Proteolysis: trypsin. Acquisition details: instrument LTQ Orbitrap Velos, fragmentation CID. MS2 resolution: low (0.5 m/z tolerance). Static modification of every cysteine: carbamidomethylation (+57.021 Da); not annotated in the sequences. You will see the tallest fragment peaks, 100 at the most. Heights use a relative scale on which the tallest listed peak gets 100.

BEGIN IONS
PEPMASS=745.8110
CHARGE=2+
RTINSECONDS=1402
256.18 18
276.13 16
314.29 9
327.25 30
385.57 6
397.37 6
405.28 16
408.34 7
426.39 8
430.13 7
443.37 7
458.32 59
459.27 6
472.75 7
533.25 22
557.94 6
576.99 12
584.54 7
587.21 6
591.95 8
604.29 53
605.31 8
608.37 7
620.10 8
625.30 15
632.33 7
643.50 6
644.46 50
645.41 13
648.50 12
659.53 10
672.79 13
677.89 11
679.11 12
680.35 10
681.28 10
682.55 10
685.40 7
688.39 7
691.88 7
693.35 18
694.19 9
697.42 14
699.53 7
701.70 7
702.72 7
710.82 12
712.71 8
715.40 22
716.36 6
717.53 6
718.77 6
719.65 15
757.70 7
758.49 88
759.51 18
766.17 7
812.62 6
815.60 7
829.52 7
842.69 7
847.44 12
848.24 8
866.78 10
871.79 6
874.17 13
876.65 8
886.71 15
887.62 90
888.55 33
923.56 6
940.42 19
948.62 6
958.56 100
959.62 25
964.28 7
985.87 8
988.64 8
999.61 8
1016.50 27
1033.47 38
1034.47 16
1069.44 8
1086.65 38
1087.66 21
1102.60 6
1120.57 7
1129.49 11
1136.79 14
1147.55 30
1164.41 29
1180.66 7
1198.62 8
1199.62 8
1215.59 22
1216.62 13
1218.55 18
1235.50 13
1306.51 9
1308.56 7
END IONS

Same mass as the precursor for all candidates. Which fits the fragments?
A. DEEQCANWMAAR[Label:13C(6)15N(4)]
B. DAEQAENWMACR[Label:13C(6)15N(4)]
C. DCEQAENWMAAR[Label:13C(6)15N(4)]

Result: C, DCEQAENWMAAR[Label:13C(6)15N(4)].

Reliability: 0.99
Peak identities: [(958.56, "y(8)"), (887.62, "y(7)"), (758.49, "y(6)"), (458.32, "y(4)"), (604.29, "b(5)"), (644.46, "y(5)"), (1033.47, "b(8)"), (1086.65, "y(9)"), (888.55, "y(7) isotope"), (327.25, "y(3)"), (1164.41, "b(9)"), (1016.50, "b(8)-NH3"), (959.62, "y(8) isotope"), (533.25, "b(4)"), (1215.59, "y(10)"), (715.40, "b(6)-H2O"), (1087.66, "y(9) isotope"), (759.51, "y(6) isotope"), (1218.55, "b(10)-NH3"), (256.18, "y(2)"), (1034.47, "b(8) isotope"), (405.28, "b(3)"), (276.13, "b(2)"), (1216.62, "y(10) isotope"), (645.41, "y(5) isotope"), (1235.50, "b(10)"), (847.44, "b(7)"), (1306.51, "b(11)"), (1198.62, "y(10)-NH3"), (1199.62, "y(10)-NH3 isotope"), (605.31, "b(5) isotope"), (608.37, "y(10)++"), (688.39, "y(11)++"), (587.21, "b(5)-NH3"), (459.27, "y(4) isotope")]